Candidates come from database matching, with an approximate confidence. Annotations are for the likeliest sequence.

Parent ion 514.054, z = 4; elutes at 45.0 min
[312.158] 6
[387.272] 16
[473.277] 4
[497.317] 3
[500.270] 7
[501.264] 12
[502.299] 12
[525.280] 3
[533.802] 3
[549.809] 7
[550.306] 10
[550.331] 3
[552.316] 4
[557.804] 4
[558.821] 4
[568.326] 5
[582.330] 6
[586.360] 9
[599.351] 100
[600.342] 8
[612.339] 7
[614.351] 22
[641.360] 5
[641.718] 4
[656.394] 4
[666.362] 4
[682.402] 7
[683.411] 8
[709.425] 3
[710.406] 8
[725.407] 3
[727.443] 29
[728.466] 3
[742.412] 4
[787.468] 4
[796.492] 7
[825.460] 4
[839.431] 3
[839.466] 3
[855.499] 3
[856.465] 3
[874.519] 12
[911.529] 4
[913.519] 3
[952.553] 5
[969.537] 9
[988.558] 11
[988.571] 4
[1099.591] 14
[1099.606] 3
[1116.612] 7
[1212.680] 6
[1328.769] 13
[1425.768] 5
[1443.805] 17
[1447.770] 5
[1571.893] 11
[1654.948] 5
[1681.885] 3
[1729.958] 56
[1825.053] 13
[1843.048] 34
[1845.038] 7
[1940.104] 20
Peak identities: y_5 = 599.35, y_15 = 1729.96, y_16 = 1843.05, y_6 = 727.44, y_17 = 1940.10, y_12 = 1443.81, y_3 = 387.27, y_9-NH3 = 1099.59, y_16-H2O = 1825.05, y_11 = 1328.77, y_7 = 874.52, y_4 = 502.30, y_13 = 1571.89, y_8 = 988.56, y_9-NH3²⁺ = 550.31, internal PIGTKD = 612.34, y_9-H2O²⁺ = 549.81, y_9 = 1116.61, y_10-NH3 = 1212.68, y_5-NH3 = 582.33, internal PDV = 312.16, y_12-H2O = 1425.77, y_14-H2O = 1654.95, b_15-NH3²⁺ = 825.46, y_16-NH3²⁺ = 913.52
Proposed peptides:
  LPIGTKDVLQNFKPDVIR 99%
Elemental formula: C94H157N25O26
Intensity explained: 67%
Bonds covered: 13 of 17
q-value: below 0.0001
Stretches of unproven order: G4-T5, V8-L9, V16-R18

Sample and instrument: The material is from Chryseobacterium nematophagum. Sample details: material: culture supernatant (secreted proteins); genotype: wild type; time: overnight culture; extract: TCA precipitation. Cleavage enzyme: trypsin. The mass spectrometer used for acquisition was timsTOF HT.